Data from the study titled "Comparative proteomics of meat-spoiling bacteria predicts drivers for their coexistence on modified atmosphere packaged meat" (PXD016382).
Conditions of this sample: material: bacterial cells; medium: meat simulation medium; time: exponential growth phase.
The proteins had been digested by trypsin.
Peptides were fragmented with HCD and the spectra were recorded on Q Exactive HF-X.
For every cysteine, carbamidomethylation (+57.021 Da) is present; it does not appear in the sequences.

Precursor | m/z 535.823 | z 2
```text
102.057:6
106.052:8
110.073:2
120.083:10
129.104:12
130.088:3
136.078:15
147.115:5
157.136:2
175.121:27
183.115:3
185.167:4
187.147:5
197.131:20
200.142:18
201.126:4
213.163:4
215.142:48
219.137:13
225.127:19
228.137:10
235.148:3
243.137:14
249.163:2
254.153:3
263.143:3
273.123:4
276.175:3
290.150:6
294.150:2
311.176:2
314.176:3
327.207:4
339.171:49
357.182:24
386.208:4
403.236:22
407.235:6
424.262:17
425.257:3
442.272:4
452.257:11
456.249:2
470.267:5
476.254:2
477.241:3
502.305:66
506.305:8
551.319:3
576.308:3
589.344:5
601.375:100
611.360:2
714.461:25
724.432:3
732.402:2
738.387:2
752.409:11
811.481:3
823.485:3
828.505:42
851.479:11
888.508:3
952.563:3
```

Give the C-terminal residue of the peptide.
Arginine (R)

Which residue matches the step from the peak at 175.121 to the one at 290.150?
The match is aspartate (D): gap 115.029, residue mass 115.027.

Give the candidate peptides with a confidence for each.
ELNIVVLDR (very strong, 99%)

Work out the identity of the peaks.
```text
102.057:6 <a(1)>
106.052:8 <unassigned>
110.073:2 <unassigned>
120.083:10 <unassigned>
129.104:12 <unassigned>
130.088:3 <unassigned>
136.078:15 <unassigned>
147.115:5 <unassigned>
157.136:2 <unassigned>
175.121:27 <y(1)>
183.115:3 <unassigned>
185.167:4 <int. IV-CO>
187.147:5 <unassigned>
197.131:20 <unassigned>
200.142:18 <int. LN-CO>
201.126:4 <unassigned>
213.163:4 <int. IV>
215.142:48 <a(2)>
219.137:13 <unassigned>
225.127:19 <b(2)-H2O>
228.137:10 <int. LN>
235.148:3 <unassigned>
243.137:14 <b(2)>
249.163:2 <unassigned>
254.153:3 <unassigned>
263.143:3 <unassigned>
273.123:4 <y(2)-NH3>
276.175:3 <unassigned>
290.150:6 <y(2)>
294.150:2 <unassigned>
311.176:2 <unassigned>
314.176:3 <unassigned>
327.207:4 <int. NIV>
339.171:49 <b(3)-H2O>
357.182:24 <b(3)>
386.208:4 <y(3)-NH3>
403.236:22 <y(3)>
407.235:6 <unassigned>
424.262:17 <unassigned>
425.257:3 <unassigned>
442.272:4 <a(4)>
452.257:11 <b(4)-H2O>
456.249:2 <unassigned>
470.267:5 <b(4)>
476.254:2 <unassigned>
477.241:3 <unassigned>
502.305:66 <y(4)>
506.305:8 <unassigned>
551.319:3 <unassigned>
576.308:3 <unassigned>
589.344:5 <unassigned>
601.375:100 <y(5)>
611.360:2 <unassigned>
714.461:25 <y(6)>
724.432:3 <unassigned>
732.402:2 <unassigned>
738.387:2 <unassigned>
752.409:11 <unassigned>
811.481:3 <y(7)-NH3>
823.485:3 <unassigned>
828.505:42 <y(7)>
851.479:11 <unassigned>
888.508:3 <unassigned>
952.563:3 <unassigned>
```

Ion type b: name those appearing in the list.
b2, b3 and b4.

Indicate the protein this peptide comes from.
LacI family transcriptional regulator (CKN69_05150, A0A2R8A4H9, Carnobacterium divergens), residues 131 to 139 (other genes whose proteins hold it: 1).